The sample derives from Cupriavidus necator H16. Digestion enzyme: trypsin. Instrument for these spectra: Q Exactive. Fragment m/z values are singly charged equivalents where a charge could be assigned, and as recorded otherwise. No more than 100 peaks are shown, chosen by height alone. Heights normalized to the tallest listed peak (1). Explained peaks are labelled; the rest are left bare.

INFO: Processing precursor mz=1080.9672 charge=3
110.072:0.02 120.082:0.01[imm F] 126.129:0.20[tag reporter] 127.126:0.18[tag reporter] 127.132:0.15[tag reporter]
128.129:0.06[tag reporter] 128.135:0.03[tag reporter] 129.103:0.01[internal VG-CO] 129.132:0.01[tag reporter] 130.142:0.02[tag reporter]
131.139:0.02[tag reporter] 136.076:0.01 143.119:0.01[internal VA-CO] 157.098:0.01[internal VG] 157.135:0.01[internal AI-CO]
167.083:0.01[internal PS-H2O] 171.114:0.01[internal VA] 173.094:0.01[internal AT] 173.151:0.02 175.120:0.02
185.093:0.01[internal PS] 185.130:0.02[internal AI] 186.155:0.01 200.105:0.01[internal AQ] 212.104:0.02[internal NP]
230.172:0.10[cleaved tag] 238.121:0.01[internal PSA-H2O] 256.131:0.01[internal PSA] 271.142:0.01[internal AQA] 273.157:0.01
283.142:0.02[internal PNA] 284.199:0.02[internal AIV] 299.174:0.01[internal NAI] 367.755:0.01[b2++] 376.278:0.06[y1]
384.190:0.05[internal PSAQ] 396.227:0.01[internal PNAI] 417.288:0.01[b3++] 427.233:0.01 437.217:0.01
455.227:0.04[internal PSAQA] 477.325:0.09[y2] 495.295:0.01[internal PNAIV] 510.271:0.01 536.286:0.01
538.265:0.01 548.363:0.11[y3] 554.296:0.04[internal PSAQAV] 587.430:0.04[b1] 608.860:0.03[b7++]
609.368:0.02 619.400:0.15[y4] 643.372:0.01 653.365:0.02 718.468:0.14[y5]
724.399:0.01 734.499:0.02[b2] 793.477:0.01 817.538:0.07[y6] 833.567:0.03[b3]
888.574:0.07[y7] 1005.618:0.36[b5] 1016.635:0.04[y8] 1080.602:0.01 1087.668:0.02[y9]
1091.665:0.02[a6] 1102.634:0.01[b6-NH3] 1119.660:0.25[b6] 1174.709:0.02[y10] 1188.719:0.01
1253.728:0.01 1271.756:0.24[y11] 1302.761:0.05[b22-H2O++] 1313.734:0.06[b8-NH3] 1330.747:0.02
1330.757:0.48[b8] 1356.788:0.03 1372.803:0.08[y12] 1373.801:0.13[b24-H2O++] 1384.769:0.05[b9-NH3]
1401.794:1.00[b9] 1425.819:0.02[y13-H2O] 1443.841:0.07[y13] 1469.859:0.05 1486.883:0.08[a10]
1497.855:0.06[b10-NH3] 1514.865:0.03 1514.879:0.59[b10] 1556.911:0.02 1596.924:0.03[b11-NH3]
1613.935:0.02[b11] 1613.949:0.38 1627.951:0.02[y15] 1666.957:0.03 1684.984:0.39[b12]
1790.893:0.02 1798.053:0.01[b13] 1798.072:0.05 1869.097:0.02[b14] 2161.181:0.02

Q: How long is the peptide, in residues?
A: Residues: 26.

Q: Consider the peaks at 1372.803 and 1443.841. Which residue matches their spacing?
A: The gap is 71.038, which matches alanine (A), residue mass 71.037.

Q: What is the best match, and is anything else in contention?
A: [TMT6plex]-K[TMT6plex]FVGDNPNAIVAIATPSAQAVVAATK[TMT6plex]
Probability correct: 0.99
Other candidates: nothing close